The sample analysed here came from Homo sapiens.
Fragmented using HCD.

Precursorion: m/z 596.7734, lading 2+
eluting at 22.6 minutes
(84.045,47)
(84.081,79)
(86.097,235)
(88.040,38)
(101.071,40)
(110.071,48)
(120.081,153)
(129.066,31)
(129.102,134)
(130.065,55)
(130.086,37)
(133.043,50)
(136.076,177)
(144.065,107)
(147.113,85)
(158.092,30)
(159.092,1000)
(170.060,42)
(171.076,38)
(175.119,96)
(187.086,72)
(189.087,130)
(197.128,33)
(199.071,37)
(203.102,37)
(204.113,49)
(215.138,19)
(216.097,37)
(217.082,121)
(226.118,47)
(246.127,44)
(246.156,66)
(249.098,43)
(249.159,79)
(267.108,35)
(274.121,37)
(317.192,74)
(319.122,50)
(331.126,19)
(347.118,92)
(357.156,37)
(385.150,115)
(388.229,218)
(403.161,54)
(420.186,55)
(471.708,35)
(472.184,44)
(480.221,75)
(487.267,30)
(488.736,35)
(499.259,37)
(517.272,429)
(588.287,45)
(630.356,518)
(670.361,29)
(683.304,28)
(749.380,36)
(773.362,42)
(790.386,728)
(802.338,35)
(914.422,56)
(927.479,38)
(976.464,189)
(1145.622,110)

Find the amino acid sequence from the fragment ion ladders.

Converting the precursor at m/z 596.7734 (2+) to neutral mass gives 1191.532 Da.

Reading the y ions from the C-terminus, with water plus a proton (19.018) as the start:
y1 175.119: +156.101 = R
y2 246.156: +71.037 = A
y3 317.192: +71.036 = A
y4 388.229: +71.037 = A
y5 517.272: +129.043 = E
y6 630.356: +113.084 = L/I
y7 790.386: +160.030 = C(+57.02)
y8 976.464: +186.078 = W
Intact peptide (MH+) less the final y ion: 216.08 = perhaps D + T, or E + S (order unknown)

b ions: N-terminus first, starting mass one proton (1.007):
b2 217.082: +216.075 = perhaps D + T, or E + S (order unknown)
b3 403.161: +186.079 = W

That gives [216.075]WC[Carbamidomethyl]LEAAAR; these steps do not settle the rest. Mass does not tell L from I, so L stands for either.

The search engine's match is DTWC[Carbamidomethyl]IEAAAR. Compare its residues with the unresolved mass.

Gap 216.075 -> DT (216.075)
The whole peptide comes to 1191.534 Da, against 1191.532 measured.

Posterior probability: 99%
Identified fragments: 159.092 = imm. W, 790.386 = y7, 630.356 = y6, 517.272 = y5, 86.097 = imm. L/I, 388.229 = y4, 976.464 = y8, 189.087 = a2, 217.082 = b2, 385.150 = b3-H2O, 175.119 = y1, 347.118 = WC[Carbamidomethyl] internal, 480.221 = y8-NH3 2+, 317.192 = y3, 246.156 = y2, 403.161 = b3, 133.043 = imm. C(cam), 319.122 = WC[Carbamidomethyl]-CO internal, 84.045 = imm. E-H2O, 246.127 = C[Carbamidomethyl]I-CO internal, 773.362 = y7-NH3, 88.040 = a1, 499.259 = y5-H2O, 274.121 = C[Carbamidomethyl]I internal, 199.071 = b2-H2O, 488.736 = y8 2+, 158.092 = y1-NH3